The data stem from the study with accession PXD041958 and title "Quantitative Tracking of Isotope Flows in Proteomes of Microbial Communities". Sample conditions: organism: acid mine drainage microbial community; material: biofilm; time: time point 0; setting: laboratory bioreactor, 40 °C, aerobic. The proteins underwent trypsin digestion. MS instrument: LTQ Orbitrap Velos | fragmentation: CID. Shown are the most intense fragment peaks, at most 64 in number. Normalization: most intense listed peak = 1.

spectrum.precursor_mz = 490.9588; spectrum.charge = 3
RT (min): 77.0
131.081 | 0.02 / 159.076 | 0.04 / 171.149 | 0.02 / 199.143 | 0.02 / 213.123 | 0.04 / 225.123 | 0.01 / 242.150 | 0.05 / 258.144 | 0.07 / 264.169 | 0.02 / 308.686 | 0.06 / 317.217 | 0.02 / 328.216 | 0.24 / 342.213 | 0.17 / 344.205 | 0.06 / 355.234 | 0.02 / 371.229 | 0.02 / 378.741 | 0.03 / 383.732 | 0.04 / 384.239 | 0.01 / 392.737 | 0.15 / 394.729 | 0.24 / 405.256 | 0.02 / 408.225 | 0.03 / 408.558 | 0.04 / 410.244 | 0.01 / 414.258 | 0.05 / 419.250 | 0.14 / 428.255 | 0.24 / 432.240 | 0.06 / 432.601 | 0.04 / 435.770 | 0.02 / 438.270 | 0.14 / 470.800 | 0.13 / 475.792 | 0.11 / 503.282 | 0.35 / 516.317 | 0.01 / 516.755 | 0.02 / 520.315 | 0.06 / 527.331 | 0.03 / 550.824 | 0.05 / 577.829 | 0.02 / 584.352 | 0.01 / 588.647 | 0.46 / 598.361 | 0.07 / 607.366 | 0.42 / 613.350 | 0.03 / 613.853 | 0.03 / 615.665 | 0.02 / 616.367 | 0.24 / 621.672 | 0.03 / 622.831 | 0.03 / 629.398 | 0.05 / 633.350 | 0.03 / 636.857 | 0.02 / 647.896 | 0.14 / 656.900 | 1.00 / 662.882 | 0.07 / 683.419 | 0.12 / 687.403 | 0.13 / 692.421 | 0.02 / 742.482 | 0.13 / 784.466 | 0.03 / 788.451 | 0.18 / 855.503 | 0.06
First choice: SAVLRGVTALADAVK
Match probability: 99%
PTMs: none; Molecular formula: C64H115N19O20; Mass error: -1.4 ppm; Matched intensity: 74%; Bonds covered: 14 of 14; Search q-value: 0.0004; Precursor neutral mass: 1469.855 Da; Stretches of unproven order: none
Labelled peaks: 131.081 a2 | 159.076 b2 | 258.144 b3 | 264.169 b5^2 | 308.686 y6^2 | 317.217 y3 | 342.213 b7^2 | 344.205 y7^2 | 371.229 b4 | 383.732 b8-H2O^2 | 392.737 b8^2 | 394.729 y8^2 | 419.250 b9-H2O^2 | 428.255 b9^2 | 438.270 y13^3 | 475.792 b10-H2O^2 | 503.282 y5 | 520.315 b11^2 | 527.331 b5 | 550.824 y11^2 | 577.829 b12^2 | 584.352 b6 | 598.361 y6-H2O | 607.366 y12^2 | 613.350 b13^2 | 613.853 b13^2 13C | 616.367 y6 | 647.896 y13-H2O^2 | 656.900 y13^2 | 662.882 b14^2 | 683.419 b7 | 687.403 y7 | 692.421 y14^2 | 784.466 b8 | 788.451 y8 | 855.503 b9